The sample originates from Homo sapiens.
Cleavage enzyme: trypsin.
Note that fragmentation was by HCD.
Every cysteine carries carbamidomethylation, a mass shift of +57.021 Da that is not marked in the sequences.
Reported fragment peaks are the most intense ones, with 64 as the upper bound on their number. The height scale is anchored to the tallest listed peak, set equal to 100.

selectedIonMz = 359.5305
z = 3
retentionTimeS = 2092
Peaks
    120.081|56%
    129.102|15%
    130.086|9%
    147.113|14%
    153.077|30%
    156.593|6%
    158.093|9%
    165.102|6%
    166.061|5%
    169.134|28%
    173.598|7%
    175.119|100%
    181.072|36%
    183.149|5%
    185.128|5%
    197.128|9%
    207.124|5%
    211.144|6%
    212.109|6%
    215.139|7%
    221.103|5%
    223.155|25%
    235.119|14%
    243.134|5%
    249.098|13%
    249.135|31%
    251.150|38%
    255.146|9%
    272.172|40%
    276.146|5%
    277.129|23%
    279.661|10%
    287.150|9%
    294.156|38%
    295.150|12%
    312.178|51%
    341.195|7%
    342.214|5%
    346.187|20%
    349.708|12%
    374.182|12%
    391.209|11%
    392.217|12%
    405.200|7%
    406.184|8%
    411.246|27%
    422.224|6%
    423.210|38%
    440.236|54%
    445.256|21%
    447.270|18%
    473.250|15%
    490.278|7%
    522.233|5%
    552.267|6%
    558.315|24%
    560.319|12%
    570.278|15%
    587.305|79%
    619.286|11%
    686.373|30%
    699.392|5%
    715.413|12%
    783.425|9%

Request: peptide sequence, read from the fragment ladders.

Taking the precursor at m/z 359.5305 with its charge of 3+, we get a neutral mass of 1075.570 Da.

Beginning at water plus a proton (19.018), read the y ions from the C-terminus:
y1 175.119: +156.101 = R
y2 312.178: +137.059 = H
y3 440.236: +128.058 = Q
y4 587.305: +147.069 = F
y5 686.373: +99.068 = V
y6 783.425: +97.052 = P
Gap from the last y ion to MH+: 293.15 = possibly H + R

b ladder (N-terminus first), start = proton (1.007):
b1 181.072: +180.065 = H with the terminal +43.01
b2 294.156: +113.084 = L/I
b3 391.209: +97.053 = P
b4 490.278: +99.069 = V

The matched peptide reads [+43.0058]-HLPVFQHR and has a calculated mass of 1075.568 Da. The ladders do not distinguish L from I.

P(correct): 99%
Marked peaks: immonium F at 120.081; a1 at 153.077; y2 2+ at 156.593; y1-NH3 at 158.093; internal PV-CO at 169.134; y1 at 175.119; b1 at 181.072; internal LP-CO at 183.149; internal PV at 197.128; internal LP at 211.144; y3-NH3 2+ at 212.109; b2-H2O at 276.146; b2 at 294.156; y2-NH3 at 295.150; y2 at 312.178; b3 at 391.209; y6 2+ at 392.217; y3-H2O at 422.224; y3-NH3 at 423.210; y3 at 440.236; b4 at 490.278; y4-NH3 at 570.278; y4 at 587.305; y5 at 686.373; y6 at 783.425